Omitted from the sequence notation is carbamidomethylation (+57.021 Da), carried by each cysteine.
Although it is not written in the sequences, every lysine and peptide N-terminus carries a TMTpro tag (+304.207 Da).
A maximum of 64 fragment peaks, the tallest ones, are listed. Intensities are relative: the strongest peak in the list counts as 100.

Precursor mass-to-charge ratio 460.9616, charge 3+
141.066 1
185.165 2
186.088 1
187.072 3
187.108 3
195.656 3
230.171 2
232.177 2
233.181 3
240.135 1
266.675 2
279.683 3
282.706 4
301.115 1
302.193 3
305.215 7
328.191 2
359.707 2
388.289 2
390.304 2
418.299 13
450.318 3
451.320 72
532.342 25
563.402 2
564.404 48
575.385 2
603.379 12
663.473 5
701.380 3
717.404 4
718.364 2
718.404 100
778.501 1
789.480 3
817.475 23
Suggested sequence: LNADVLK
Estimated probability: 99%
Formula: C50[13C]14H111N11[15N]4O17 | Calculated monoisotopic mass: 1379.8633 Da | Species: Mus musculus
Assignments: y1 +K (451.320); y2 +L (564.404); y2++ (282.706); y3 +V (663.473); y4 +D (778.501); b1 +L (418.299); b2 +N (532.342); b3 +A (603.379); b4 +D (718.404); b5 +V (817.475); b4-NH3 (701.380); a1 (390.304); a3 (575.385); a5 (789.480); internal NA (186.088); internal AD (187.072); internal NAD (301.115); tag ion (305.215)

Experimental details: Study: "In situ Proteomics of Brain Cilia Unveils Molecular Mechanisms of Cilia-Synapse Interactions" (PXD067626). Derived from Mus musculus. Sample details: extract: streptavidin-enriched biotinylated proteins; fraction: fraction 7. Peptides were generated by digestion with trypsin. Method used for fragmentation: HCD.